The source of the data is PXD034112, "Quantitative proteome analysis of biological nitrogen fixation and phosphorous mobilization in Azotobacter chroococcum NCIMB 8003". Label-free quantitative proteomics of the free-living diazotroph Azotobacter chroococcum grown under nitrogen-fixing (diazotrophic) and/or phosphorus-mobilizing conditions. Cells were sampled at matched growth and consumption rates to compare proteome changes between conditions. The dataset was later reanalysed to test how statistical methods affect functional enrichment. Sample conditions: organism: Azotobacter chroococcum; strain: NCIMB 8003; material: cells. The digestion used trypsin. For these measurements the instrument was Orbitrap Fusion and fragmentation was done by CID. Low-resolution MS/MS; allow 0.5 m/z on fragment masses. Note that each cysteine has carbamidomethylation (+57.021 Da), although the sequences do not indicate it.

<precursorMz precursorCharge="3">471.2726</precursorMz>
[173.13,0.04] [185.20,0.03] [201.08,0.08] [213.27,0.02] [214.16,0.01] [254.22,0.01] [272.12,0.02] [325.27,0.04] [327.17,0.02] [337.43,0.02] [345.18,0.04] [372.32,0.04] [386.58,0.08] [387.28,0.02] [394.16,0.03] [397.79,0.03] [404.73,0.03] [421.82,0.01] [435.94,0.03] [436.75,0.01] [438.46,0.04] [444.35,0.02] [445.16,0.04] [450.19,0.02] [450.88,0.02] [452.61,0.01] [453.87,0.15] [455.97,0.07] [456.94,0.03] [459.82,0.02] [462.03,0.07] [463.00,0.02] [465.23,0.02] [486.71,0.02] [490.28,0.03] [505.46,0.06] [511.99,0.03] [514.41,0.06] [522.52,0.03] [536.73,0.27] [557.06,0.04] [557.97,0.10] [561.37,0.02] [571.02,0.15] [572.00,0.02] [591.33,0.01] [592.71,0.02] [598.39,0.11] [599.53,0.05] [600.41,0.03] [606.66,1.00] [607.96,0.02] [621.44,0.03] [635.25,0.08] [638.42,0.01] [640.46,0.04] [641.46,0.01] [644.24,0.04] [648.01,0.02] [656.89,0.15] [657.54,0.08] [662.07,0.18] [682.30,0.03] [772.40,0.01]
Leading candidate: VTALRVPGGASMPR
Estimated confidence: high
Molecular formula: C60H106N20O17S
Monoisotopic mass: 1410.7766 Da
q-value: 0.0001
Peak assignments: 606.66 (y12(2+)), 571.02 (y11(2+) or b12(2+)), 656.89 (y13(2+)), 201.08 (b2), 514.41 (y10(2+)), 640.46 (b6), 173.13 (a2), 397.79 (b8(2+)), 490.28 (y4), 561.37 (y5), 772.40 (y8), 641.46 (b6+i)